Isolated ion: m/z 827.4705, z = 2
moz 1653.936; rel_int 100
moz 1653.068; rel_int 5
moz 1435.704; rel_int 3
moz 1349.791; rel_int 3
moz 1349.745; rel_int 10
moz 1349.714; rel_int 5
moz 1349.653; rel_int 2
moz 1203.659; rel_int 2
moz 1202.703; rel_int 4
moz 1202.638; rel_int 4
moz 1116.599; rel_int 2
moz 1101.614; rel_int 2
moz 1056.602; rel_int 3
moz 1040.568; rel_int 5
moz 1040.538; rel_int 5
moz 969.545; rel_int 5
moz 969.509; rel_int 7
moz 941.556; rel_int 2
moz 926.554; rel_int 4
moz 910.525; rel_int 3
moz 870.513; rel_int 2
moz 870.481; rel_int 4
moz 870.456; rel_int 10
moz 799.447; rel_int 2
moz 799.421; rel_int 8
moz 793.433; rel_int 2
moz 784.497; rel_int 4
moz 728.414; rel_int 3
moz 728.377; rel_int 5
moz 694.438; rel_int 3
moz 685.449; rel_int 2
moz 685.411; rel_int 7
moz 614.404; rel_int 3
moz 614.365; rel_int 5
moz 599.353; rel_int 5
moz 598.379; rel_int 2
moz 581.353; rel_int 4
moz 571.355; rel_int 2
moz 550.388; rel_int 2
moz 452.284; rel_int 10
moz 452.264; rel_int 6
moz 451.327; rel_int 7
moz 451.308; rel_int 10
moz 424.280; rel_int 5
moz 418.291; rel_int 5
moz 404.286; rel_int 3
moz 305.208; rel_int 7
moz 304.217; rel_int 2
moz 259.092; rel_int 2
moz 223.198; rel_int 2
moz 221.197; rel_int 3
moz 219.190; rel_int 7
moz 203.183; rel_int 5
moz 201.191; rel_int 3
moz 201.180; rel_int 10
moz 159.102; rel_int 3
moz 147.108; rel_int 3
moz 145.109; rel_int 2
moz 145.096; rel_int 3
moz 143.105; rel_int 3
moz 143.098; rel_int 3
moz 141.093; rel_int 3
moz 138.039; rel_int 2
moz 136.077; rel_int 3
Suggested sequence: [+304.2054]-FFEAAVAYK[+304.2054] (prob. 0.99)
Mods: an iTRAQ 8-plex tag on the N-terminus and an iTRAQ 8-plex tag on K9
Mass error: -7.4 ppm
Bond coverage: 8 of 8
Order taken from the database: none
Assigned peaks:
moz 1653.936; rel_int 100; ion unknown
moz 1653.068; rel_int 5; ion unknown
moz 1435.704; rel_int 3; ion unknown
moz 1349.791; rel_int 3; ion unknown
moz 1349.745; rel_int 10; ion unknown
moz 1349.714; rel_int 5; ion unknown
moz 1349.653; rel_int 2; ion unknown
moz 1203.659; rel_int 2; ion b8
moz 1202.703; rel_int 4; ion y8
moz 1202.638; rel_int 4; ion unknown
moz 1116.599; rel_int 2; ion unknown
moz 1101.614; rel_int 2; ion unknown
moz 1056.602; rel_int 3; ion unknown
moz 1040.568; rel_int 5; ion b7
moz 1040.538; rel_int 5; ion unknown
moz 969.545; rel_int 5; ion b6
moz 969.509; rel_int 7; ion unknown
moz 941.556; rel_int 2; ion unknown
moz 926.554; rel_int 4; ion y6
moz 910.525; rel_int 3; ion unknown
moz 870.513; rel_int 2; ion unknown
moz 870.481; rel_int 4; ion unknown
moz 870.456; rel_int 10; ion b5
moz 799.447; rel_int 2; ion unknown
moz 799.421; rel_int 8; ion b4
moz 793.433; rel_int 2; ion unknown
moz 784.497; rel_int 4; ion y4
moz 728.414; rel_int 3; ion unknown
moz 728.377; rel_int 5; ion unknown
moz 694.438; rel_int 3; ion unknown
moz 685.449; rel_int 2; ion unknown
moz 685.411; rel_int 7; ion y3
moz 614.404; rel_int 3; ion unknown
moz 614.365; rel_int 5; ion unknown
moz 599.353; rel_int 5; ion b2
moz 598.379; rel_int 2; ion unknown
moz 581.353; rel_int 4; ion b2-H2O
moz 571.355; rel_int 2; ion a2
moz 550.388; rel_int 2; ion unknown
moz 452.284; rel_int 10; ion b1
moz 452.264; rel_int 6; ion unknown
moz 451.327; rel_int 7; ion y1
moz 451.308; rel_int 10; ion unknown
moz 424.280; rel_int 5; ion a1
moz 418.291; rel_int 5; ion unknown
moz 404.286; rel_int 3; ion unknown
moz 305.208; rel_int 7; ion unknown
moz 304.217; rel_int 2; ion unknown
moz 259.092; rel_int 2; ion unknown
moz 223.198; rel_int 2; ion unknown
moz 221.197; rel_int 3; ion unknown
moz 219.190; rel_int 7; ion unknown
moz 203.183; rel_int 5; ion unknown
moz 201.191; rel_int 3; ion unknown
moz 201.180; rel_int 10; ion unknown
moz 159.102; rel_int 3; ion unknown
moz 147.108; rel_int 3; ion unknown
moz 145.109; rel_int 2; ion unknown
moz 145.096; rel_int 3; ion unknown
moz 143.105; rel_int 3; ion unknown
moz 143.098; rel_int 3; ion unknown
moz 141.093; rel_int 3; ion unknown
moz 138.039; rel_int 2; ion unknown
moz 136.077; rel_int 3; ion Y immonium

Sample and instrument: Species sampled: Arachis hypogaea. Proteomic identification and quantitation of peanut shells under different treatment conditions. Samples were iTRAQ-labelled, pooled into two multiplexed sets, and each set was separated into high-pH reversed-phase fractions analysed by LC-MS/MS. Experimental condition: run type: fraction series; material: shell; extract: high-pH reversed-phase peptide fraction; itraq channels: mixed treatment conditions. The digesting enzyme was trypsin. MS used: TripleTOF 5600.